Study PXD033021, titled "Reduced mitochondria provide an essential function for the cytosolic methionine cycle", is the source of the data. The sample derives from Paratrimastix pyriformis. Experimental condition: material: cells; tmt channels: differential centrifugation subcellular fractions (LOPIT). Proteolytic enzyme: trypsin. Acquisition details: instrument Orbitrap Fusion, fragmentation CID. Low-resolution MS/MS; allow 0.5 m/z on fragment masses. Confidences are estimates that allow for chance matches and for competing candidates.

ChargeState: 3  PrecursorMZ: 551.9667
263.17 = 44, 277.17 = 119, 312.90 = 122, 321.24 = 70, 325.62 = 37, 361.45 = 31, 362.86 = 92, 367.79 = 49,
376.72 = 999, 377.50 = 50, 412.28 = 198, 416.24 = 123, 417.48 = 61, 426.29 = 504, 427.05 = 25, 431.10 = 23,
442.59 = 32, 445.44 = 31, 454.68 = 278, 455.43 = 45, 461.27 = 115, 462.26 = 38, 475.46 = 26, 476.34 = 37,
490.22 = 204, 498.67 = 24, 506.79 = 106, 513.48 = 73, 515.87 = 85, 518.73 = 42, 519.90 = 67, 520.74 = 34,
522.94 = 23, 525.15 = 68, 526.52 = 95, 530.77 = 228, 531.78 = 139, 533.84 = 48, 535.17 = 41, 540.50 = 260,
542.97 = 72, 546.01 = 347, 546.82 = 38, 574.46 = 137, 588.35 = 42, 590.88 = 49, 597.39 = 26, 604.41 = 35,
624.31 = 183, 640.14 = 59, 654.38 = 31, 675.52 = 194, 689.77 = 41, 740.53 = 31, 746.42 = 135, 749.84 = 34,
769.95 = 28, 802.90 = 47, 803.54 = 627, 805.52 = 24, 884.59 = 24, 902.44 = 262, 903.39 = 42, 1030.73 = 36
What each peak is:
277.17: b3++
312.90: b4++
376.72: b5++
416.24: b2
426.29: b6++
454.68: b7++
461.27: y4
462.26: y4 iso1
490.22: b8++
506.79: y10-H2O++
515.87: y10++
546.01: prec-H2O+++
574.46: y5
597.39: b10++
624.31: b4
654.38: b11++
675.52: y6
740.53: b13++
746.42: y7
803.54: y8
902.44: y9
903.39: y9 iso1
Matches:
- (tmt)-ADHAQVGATLNATR 99%
Calculated mass: 1652.8797 Da
Intensity explained: 65%
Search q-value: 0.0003
Protein match: Uncharacterized protein (PAPYR_4467, A0ABQ8UMB7)
Location: 292-305
Observed mass: 1652.878 Da